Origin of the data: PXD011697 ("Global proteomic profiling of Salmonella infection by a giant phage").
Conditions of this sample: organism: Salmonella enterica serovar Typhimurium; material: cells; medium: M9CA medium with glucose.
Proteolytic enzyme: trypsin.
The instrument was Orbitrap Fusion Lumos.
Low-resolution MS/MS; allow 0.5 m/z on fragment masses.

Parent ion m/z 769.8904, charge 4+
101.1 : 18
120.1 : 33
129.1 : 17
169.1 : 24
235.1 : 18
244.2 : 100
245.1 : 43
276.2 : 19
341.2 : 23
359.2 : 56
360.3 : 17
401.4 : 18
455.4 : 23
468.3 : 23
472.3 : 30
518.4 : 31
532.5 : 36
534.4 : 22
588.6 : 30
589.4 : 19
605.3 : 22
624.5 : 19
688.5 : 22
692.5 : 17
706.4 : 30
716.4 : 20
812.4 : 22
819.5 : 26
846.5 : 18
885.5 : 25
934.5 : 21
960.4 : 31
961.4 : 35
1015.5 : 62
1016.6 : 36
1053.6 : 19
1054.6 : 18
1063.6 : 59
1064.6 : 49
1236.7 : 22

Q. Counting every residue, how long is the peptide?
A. The peptide is 29 residues long.

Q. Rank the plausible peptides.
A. HPLAVSTLDELANGSFQPAIGEIDELDPK - confident, 99%

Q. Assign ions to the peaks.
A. 244.2 is y2, 359.2 is y3, 472.3 is y4, 716.4 is y6, 1015.5 is y9, 1236.7 is y23 2+, 235.1 is b2, 518.4 is b5, 605.3 is b6, 706.4 is b7, 819.5 is b8, 934.5 is b9, 1063.6 is b10, 532.5 is b10 2+, 624.5 is b12 2+, 129.1 is y1-H2O, 341.2 is y3-H2O, 812.4 is y7-NH3, 688.5 is b7-H2O, 401.4 is b8-H2O 2+ or b4-H2O, 120.1 is F immonium, 360.3 is y3 isotope, 1016.6 is y9 isotope, 1064.6 is b10 isotope

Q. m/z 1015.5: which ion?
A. m/z 1015.5, ion y9, the last 9 residues (GEIDELDPK), charge 1+.

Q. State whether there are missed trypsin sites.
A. It has none.

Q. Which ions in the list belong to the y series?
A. y2, y3, y4, y6, y9 and y23.

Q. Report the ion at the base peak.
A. m/z 244.2 is y2: the last 2 residues (PK), charge 1+.